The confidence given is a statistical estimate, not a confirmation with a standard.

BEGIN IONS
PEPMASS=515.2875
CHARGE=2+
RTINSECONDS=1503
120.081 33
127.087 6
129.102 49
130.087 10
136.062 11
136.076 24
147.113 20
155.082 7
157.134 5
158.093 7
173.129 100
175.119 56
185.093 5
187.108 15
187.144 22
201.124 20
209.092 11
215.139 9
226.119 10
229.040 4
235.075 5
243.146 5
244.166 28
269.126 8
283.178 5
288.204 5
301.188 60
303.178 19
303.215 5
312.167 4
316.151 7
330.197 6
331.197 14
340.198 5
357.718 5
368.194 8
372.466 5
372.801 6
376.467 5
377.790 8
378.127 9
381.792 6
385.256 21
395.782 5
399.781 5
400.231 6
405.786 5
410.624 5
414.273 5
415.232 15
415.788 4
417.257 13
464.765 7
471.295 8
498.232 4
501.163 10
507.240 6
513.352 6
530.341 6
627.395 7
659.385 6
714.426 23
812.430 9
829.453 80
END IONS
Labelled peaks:
158.093 y1-NH3
173.129 a2
175.119 y1
201.124 b2
243.146 int. NK
288.204 y2
316.151 b3
340.198 int. NKP
357.718 y6^2
385.256 y3
415.232 y7^2
464.765 y8^2
513.352 y4
627.395 y5
714.426 y6
812.430 y7-NH3
829.453 y7
Peptide call: TVDSNKPIR
Confidence: confident
Formula: C43H76N14O15
Source protein: STE20-like serine/threonine-protein kinase (SLK, Q9H2G2)
Position in protein: 293-301
Species: Homo sapiens

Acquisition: Organism of origin: Homo sapiens. Experimental condition: strain: MOLM-14; material: cells; genotype: NRAS G12C; extract: multiplexed kinase inhibitor bead enrichment. Peptides were produced with trypsin as the protease. Which instrument and fragmentation? Q Exactive HF and HCD.